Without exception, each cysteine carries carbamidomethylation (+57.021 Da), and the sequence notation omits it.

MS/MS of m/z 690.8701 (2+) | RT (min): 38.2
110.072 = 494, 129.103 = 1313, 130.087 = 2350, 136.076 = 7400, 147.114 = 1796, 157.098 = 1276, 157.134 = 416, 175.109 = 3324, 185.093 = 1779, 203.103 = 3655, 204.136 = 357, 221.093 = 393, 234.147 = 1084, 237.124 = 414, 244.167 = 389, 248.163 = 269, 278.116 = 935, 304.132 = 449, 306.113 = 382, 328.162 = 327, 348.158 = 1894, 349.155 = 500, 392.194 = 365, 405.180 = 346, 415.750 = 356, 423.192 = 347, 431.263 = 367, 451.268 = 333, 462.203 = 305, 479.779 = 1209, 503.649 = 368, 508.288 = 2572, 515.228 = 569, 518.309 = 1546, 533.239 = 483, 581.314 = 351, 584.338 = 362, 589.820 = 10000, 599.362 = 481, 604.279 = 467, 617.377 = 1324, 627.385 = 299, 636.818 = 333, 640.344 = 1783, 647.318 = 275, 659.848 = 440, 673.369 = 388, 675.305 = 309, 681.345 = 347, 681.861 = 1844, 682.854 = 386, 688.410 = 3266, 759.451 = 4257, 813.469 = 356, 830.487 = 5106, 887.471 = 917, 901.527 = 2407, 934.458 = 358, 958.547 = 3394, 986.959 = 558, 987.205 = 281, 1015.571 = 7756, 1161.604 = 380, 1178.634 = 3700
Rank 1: TTYGGAAAAVRQSK - 0.99
PTMs: none
Calculated mass: 1379.7157 Da
Matched intensity: 87%
Bond coverage: 12 of 13
Taxon: Homo sapiens
Precursor neutral mass: 1379.726 Da
What each peak is:
147.114 y(1)
234.147 y(2)
518.309 y(4)
617.377 y(5)
688.410 y(6)
759.451 y(7)
830.487 y(8)
415.750 y(8)^2
901.527 y(9)
451.268 y(9)^2
958.547 y(10)
479.779 y(10)^2
1015.571 y(11)
508.288 y(11)^2
1178.634 y(12)
589.820 y(12)^2
640.344 y(13)^2
203.103 b(2)
423.192 b(4)
129.103 y(1)-H2O
130.087 y(1)-NH3
599.362 y(5)-H2O
813.469 y(8)-NH3
1161.604 y(12)-NH3
581.314 y(12)-NH3^2
185.093 b(2)-H2O
348.158 b(3)-H2O
405.180 b(4)-H2O
462.203 b(5)-H2O
533.239 b(6)-H2O
604.279 b(7)-H2O
175.109 a(2)
681.861 prec-H2O^2
221.093 internal-YG
278.116 internal-YGG
349.155 internal-YGGA
136.076 immonium Y

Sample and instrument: Taxon: Homo sapiens. Experimental condition: method: Q Exactive, LC-MS/MS. The proteins were cleaved with trypsin. The fragments were produced by HCD.